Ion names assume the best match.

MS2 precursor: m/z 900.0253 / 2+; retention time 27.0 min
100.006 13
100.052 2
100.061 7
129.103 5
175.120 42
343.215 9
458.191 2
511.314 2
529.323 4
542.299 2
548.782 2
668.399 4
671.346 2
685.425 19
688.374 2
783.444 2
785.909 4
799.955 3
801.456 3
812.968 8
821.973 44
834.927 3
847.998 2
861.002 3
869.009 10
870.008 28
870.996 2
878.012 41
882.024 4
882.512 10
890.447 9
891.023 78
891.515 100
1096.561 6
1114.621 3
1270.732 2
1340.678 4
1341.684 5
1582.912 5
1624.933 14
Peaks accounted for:
- y1, 175.120
- y4-H2O, 511.314
- y4, 529.323
- b5-H2O, 542.299
- y5-NH3, 668.399
- b6-NH3, 671.346
- y5, 685.425
- b6, 688.374
- b7-H2O, 783.444
- b7, 801.456
- b14++, 812.968
- b8-H2O, 882.512
- prec-H2O++, 891.023
- prec-NH3++, 891.515
- b10, 1114.621
- b11, 1270.732
- b14, 1624.933
ID: TIMTLQLVVDRPTRR, probability 0.90
Chemical formula: C77H139N25O22S
Calculated mass: 1798.0247 Da
Precursor mass error: +6.3 ppm
Explained intensity: 58%
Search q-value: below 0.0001
Source protein: Pyridine nucleotide-disulfide oxidoreductase (DVU_3212, Q726E1)
Location: 383-397
Residues whose order the peaks leave open: T1-Q6, V8-D10, P12-R14

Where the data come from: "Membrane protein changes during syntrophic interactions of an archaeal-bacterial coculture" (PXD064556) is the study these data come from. Species in the dataset: Nitratidesulfovibrio vulgaris str. Hildenborough and Methanococcus maripaludis S2. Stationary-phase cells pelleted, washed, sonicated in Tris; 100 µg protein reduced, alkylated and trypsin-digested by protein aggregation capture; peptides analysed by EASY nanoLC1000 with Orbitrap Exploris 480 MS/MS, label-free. Conditions of this sample: material: whole cells; medium: CCMA medium, anaerobic, 37 °C; time: stationary phase. The digestion used trypsin. MS2 spectra: HCD, acquired on Orbitrap Exploris 480.